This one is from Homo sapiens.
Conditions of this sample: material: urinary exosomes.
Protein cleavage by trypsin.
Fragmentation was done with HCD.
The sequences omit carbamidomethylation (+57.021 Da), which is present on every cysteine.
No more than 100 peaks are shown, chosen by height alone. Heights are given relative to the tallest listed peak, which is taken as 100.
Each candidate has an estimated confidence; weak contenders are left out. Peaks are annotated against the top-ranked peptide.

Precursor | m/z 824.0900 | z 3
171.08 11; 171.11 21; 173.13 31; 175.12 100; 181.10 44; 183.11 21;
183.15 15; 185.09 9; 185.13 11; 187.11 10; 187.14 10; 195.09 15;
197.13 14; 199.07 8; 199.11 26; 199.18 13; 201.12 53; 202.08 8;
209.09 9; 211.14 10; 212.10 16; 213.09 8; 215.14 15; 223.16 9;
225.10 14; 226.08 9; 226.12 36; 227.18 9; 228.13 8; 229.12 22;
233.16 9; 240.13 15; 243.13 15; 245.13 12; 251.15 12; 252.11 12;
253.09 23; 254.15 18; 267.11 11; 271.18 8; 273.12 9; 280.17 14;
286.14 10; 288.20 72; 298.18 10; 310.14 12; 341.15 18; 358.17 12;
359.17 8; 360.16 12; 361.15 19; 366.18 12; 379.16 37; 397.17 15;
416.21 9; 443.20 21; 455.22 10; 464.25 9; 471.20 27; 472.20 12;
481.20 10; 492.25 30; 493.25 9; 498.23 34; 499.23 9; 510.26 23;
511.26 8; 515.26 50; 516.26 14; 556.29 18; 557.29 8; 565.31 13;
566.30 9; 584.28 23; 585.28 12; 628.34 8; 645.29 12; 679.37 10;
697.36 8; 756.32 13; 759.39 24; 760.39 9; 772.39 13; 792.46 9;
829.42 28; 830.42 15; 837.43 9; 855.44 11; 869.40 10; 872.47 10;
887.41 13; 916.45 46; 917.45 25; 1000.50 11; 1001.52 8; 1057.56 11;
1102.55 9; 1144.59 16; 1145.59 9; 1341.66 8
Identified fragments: {"175.12": "y1", "515.26": "y4", "628.34": "y5", "772.39": "y7", "829.42": "y8", "916.45": "y9", "1102.55": "y11", "887.41": "b8", "1000.50": "b9", "273.12": "y2-NH3", "498.23": "y4-NH3", "697.36": "y6-H2O", "209.09": "b2-H2O", "310.14": "b3-H2O", "397.17": "b4-H2O", "510.26": "b5-H2O", "756.32": "b7-H2O", "869.40": "b8-H2O", "199.11": "a2", "202.08": "int SGG", "280.17": "int PTV-H2O", "286.14": "int PTS", "298.18": "int PTV", "341.15": "int PQD", "360.16": "int LMD", "645.29": "int PTSLMD", "499.23": "y4-NH3 isotope", "511.26": "b5-H2O isotope", "516.26": "y4 isotope", "830.42": "y8 isotope", "917.45": "y9 isotope"}
Putative peptide: EPTSLMDILPTVASVSGGSLPQDR - very high
PTMs: none; Formula: C105H176N28O38S; Monoisotopic mass: 2469.2421 Da; Share of listed intensity explained: 35%; Bonds covered: 9 of 23; Protein: Arylsulfatase F (ARSF, P54793); Position in protein: 399-422; Taxon: Homo sapiens; Residues whose order the peaks leave open: E1-I8, P10-A13, S14-V15, G18-S19, P21-D23